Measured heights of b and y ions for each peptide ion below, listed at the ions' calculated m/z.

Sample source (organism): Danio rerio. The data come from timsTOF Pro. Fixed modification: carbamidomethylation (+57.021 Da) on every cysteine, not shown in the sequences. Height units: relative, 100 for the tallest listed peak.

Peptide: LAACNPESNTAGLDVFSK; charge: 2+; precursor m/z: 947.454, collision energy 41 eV
234.145 = 95% y(2)+
256.166 = 52% b(3)+
381.213 = 50% y(3)+
416.196 = 51% b(4)+
480.282 = 23% y(4)+
530.239 = 59% b(5)+
595.309 = 100% y(5)+
627.292 = 46% b(6)+
708.393 = 53% y(6)+
756.334 = 18% b(7)+
765.414 = 17% y(7)+
836.451 = 10% y(8)+
937.499 = 83% y(9)+
957.409 = 19% b(9)+
1051.542 = 23% y(10)+
1058.457 = 30% b(10)+
1138.574 = 10% y(11)+
1267.616 = 28% y(12)+
1364.669 = 72% y(13)+

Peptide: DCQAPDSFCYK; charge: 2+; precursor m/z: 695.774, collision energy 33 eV
276.065 = 100% b(2)+
310.176 = 27% y(2)+
404.123 = 71% b(3)+
470.207 = 79% y(3)+
475.161 = 66% b(4)+
572.213 = 30% b(5)+
617.275 = 8% y(4)+
704.307 = 20% y(5)+
774.272 = 21% b(7)+
819.334 = 12% y(6)+
916.387 = 64% y(7)+
921.341 = 8% b(8)+
987.424 = 8% y(8)+
1115.483 = 8% y(9)+
1244.435 = 15% b(10)+

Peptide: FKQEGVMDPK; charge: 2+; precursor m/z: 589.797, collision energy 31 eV
244.166 = 100% y(2)+
276.171 = 53% b(2)+
359.193 = 31% y(3)+
404.229 = 70% b(3)+
490.233 = 28% y(4)+
533.272 = 40% b(4)+
589.301 = 17% y(5)+
590.293 = 28% b(5)+
646.323 = 38% y(6)+
689.362 = 33% b(6)+
775.365 = 34% y(7)+
820.402 = 29% b(7)+
903.424 = 37% y(8)+
935.429 = 40% b(8)+